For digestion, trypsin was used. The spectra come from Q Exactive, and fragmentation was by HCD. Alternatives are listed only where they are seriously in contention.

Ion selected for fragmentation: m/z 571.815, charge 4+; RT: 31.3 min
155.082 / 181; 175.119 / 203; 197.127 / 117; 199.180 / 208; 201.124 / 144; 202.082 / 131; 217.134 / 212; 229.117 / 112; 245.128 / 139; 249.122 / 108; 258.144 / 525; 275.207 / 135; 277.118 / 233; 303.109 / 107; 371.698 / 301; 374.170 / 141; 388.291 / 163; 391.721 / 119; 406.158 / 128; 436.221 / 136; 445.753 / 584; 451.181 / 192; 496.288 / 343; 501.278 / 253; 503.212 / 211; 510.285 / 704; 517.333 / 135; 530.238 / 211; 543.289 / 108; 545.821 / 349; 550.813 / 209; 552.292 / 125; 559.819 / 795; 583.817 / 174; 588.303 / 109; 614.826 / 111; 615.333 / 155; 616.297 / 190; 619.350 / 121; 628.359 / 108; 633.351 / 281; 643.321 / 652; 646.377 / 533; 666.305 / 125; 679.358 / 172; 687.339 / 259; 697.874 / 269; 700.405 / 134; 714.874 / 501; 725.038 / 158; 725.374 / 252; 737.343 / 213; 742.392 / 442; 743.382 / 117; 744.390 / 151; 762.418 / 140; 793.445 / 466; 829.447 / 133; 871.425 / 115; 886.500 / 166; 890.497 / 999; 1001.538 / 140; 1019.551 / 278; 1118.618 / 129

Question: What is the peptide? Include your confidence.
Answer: ATNHKPLTGVVFEPFEELKK
How sure: almost certain, 99%
Other contenders: none found

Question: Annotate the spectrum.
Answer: 155.082 b2-H2O; 217.134 internal PF-CO; 245.128 internal PF; 249.122 internal FE-CO; 258.144 internal TGV; 275.207 y2; 277.118 internal FE; 374.170 internal FEP; 388.291 y3; 406.158 internal FEE; 445.753 y7++; 501.278 b10-H2O++; 503.212 internal EPFE; 510.285 b10++; 517.333 y4; 550.813 b11-H2O++; 552.292 b5; 559.819 b11++; 616.297 internal PFEEL; 628.359 y5-H2O; 633.351 b12++; 646.377 y5; 697.874 b13++; 744.390 internal PFEELK; 762.418 b7; 793.445 y6; 890.497 y7; 1019.551 b10; 1118.618 b11

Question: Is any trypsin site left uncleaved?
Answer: Missed sites: 1, after K19.